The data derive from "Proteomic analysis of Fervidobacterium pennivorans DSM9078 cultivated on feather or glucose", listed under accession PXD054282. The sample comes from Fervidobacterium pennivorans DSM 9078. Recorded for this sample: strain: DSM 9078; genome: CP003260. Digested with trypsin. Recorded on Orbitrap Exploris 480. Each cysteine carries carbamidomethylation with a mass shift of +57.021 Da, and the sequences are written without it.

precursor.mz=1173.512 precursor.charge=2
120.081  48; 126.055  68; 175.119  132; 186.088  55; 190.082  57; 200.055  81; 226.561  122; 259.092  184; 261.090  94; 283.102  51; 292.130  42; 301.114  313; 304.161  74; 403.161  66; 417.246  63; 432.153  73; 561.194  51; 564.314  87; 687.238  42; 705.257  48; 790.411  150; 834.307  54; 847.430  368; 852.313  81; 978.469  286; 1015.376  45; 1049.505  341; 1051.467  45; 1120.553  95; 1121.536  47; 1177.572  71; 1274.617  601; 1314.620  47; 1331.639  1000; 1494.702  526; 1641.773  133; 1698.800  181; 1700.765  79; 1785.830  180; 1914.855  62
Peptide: DGQMESGFYGPGAAMGPEFLER (0.99)
Modifications: none | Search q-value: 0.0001 | Protein match: Zn-dependent protease-like protein (Ferpe_1909, H9UEL5) | Protein positions: 184-205 | Organism: Fervidobacterium pennivorans | Precursor neutral mass: 2345.009 Da
Fragment assignments: 120.081 -> F immonium; 175.119 -> y1+; 186.088 -> int(GQ); 261.090 -> int(ME); 283.102 -> b3-H2O+; 292.130 -> int(SGF); 301.114 -> b3+; 304.161 -> y2+; 417.246 -> y3+; 432.153 -> b4+; 561.194 -> b5+; 564.314 -> y4+; 687.238 -> b7-H2O+; 705.257 -> b7+; 790.411 -> y6+; 834.307 -> b8-H2O+; 847.430 -> y7+; 852.313 -> b8+; 978.469 -> y8+; 1015.376 -> b9+; 1049.505 -> y9+; 1120.553 -> y10+; 1177.572 -> y11+; 1274.617 -> y12+; 1314.620 -> y13-NH3+; 1331.639 -> y13+; 1494.702 -> y14+; 1641.773 -> y15+; 1698.800 -> y16+; 1785.830 -> y17+; 1914.855 -> y18+